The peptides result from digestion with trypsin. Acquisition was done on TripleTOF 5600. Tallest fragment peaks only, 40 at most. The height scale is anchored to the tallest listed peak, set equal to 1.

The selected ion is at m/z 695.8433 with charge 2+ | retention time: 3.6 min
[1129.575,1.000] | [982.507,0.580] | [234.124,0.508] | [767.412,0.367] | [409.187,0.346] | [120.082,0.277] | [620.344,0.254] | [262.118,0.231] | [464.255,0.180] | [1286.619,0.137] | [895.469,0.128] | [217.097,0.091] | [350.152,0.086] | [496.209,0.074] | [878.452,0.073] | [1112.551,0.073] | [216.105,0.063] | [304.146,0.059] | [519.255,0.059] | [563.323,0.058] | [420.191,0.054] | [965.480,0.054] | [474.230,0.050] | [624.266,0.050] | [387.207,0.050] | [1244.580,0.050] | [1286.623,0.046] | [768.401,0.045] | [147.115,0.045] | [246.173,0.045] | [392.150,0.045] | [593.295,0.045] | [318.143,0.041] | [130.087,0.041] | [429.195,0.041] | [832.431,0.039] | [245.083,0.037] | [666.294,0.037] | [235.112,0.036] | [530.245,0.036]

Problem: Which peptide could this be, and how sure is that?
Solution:
1. NFFSQFGVSMVK, 0.99

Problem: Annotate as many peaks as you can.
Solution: 120.082 -> imm F, 130.087 -> y1-NH3, 147.115 -> y1, 234.124 -> a2, 262.118 -> b2, 409.187 -> b3, 420.191 -> internal SQFG, 464.255 -> y4, 563.323 -> y5, 620.344 -> y6, 767.412 -> y7, 878.452 -> y8-NH3, 895.469 -> y8, 965.480 -> y9-NH3, 982.507 -> y9, 1112.551 -> y10-NH3, 1129.575 -> y10, 1244.580 -> b11